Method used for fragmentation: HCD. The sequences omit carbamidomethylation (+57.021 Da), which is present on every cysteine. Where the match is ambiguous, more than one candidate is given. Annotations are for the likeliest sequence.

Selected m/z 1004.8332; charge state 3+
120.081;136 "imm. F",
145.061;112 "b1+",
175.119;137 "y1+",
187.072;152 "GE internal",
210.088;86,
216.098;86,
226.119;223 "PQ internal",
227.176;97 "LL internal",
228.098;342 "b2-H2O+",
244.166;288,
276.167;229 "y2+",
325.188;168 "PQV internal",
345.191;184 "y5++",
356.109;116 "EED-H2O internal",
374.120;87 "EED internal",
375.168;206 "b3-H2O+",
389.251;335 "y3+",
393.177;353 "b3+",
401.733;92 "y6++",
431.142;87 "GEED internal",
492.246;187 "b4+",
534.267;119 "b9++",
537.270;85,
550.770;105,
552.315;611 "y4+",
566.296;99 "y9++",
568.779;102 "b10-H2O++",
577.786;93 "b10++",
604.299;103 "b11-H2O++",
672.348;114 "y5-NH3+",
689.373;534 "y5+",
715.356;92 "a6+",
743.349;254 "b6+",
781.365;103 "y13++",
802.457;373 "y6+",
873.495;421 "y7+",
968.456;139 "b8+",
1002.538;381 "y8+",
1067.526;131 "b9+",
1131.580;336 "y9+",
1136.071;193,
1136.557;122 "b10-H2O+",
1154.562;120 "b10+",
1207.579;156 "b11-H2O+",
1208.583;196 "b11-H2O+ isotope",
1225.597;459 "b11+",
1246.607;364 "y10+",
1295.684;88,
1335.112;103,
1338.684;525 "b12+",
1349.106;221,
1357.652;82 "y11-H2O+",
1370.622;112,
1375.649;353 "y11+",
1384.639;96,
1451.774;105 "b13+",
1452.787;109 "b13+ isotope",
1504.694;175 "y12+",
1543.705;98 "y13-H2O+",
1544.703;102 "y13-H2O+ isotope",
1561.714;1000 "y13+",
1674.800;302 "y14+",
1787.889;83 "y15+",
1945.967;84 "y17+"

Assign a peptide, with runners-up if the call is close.
- (+43.01)-TTFVNHPQVSALLGEEDEEALHYLTR (high, 99%)

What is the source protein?
Protein SET (SET, Q01105), residues 97 to 122.